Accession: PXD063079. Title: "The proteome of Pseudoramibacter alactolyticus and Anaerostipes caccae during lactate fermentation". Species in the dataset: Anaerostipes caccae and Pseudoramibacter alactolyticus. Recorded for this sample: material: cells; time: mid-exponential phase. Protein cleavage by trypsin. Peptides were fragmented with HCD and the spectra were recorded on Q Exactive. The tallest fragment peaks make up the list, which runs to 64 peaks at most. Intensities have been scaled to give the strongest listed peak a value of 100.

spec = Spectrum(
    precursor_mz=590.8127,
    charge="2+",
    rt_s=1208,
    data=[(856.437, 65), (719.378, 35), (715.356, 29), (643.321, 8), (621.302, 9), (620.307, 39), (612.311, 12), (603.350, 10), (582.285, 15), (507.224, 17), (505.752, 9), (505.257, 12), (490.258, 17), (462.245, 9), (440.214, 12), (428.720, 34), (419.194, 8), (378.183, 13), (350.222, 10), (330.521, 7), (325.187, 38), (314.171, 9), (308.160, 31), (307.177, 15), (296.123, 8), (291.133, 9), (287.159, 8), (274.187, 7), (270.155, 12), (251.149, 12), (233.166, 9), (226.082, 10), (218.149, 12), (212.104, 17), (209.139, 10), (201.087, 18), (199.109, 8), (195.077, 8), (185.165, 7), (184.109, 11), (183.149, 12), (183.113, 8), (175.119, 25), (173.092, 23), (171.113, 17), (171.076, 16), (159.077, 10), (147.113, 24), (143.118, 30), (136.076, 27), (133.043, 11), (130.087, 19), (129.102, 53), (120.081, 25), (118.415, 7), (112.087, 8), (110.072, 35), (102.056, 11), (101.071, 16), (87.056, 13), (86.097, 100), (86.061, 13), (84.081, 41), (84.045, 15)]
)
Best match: NPIHVIEC(+57.02)AK
Match confidence: 99%
Could also be: n/a
PTMs: carbamidomethylation on C8
Mass error: +3.2 ppm
Matched intensity: 58%
Bond coverage: 8 of 9
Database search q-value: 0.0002
Species: Anaerostipes caccae
Neutral mass: 1179.611 Da
Fragment ions:
y1	147.113
y2	218.149
y3	378.183
y4	507.224
y5	620.307
y6	719.378
y7	856.437
y7++	428.720
b2	212.104
b3	325.187
b4	462.245
y1-H2O	129.102
y1-NH3	130.087
b2-NH3	195.077
b3-H2O	307.177
b3-NH3	308.160
a1	87.056
a2	184.109
internal IH	251.149
internal IHV	350.222
imm(E-H2O)	84.045
imm(K-NH3)	84.081
imm(L/I)	86.097
imm(E)	102.056
imm(H)	110.072
imm(C(cam))	133.043